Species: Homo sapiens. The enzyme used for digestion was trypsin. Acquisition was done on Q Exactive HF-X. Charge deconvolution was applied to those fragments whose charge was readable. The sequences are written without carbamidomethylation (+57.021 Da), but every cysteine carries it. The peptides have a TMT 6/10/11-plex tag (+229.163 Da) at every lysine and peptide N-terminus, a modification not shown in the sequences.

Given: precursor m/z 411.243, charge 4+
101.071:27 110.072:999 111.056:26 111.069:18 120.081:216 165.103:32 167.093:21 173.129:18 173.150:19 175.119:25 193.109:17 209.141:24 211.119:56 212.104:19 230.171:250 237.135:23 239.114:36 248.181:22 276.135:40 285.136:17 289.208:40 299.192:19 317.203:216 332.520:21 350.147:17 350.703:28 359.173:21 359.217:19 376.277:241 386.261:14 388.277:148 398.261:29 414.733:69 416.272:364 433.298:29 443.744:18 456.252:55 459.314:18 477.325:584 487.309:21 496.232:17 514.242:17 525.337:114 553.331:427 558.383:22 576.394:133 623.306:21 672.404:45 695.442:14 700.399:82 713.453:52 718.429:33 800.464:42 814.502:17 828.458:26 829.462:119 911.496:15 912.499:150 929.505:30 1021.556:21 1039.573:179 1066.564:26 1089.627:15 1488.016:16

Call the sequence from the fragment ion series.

At charge 4+, a precursor m/z of 411.243 gives a neutral mass of 1640.943 Da.

y series, reading in from the C-terminus, initial value water plus a proton (19.018):
y1 376.277: +357.259 = K(+229.16)
y2 477.325: +101.048 = T
y3 576.394: +99.069 = V
y4 713.453: +137.059 = H
y5 814.502: +101.049 = T
y7 1089.627: +275.125 = perhaps F + Q (order unknown)
Remaining mass between the last y ion and MH+: 552.32 = a gap (residues unknown)

b ladder from the N-terminus, baseline proton = 1.007:
b1 317.203: +316.196 = S with the terminal +229.16
b2 416.272: +99.069 = V
b3 553.331: +137.059 = H
b4 700.399: +147.068 = F
b5 828.458: +128.059 = Q
b6 929.505: +101.047 = T
b7 1066.564: +137.059 = H
Step from the final b ion to the whole peptide (MH+ - H2O): 557.38 = a gap (residues unknown)

The matched peptide is SVHFQTHVTK, calculated mass 1640.940 Da.

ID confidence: firm, 99%
Fragment matches:
376.28: y(1)
477.33: y(2)
576.39: y(3)
713.45: y(4)
814.50: y(5)
1089.63: y(7)
317.20: b(1)
416.27: b(2)
553.33: b(3)
700.40: b(4)
350.70: b(4)^2
828.46: b(5)
414.73: b(5)^2
929.51: b(6)
1066.56: b(7)
459.31: y(2)-18
558.38: y(3)-18
695.44: y(4)-18
398.26: b(2)-18
911.50: b(6)-18
456.25: b(6)-18^2
289.21: a(1)
388.28: a(2)
525.34: a(3)
672.40: a(4)
800.46: a(5)
209.14: int(VH-28)
211.12: int(TH-28)
237.14: int(VH)
239.11: int(TH)
276.14: int(FQ)
285.14: int(HF)
514.24: int(HFQT)
101.07: imm. Q
110.07: imm. H
120.08: imm. F
230.17: whole tag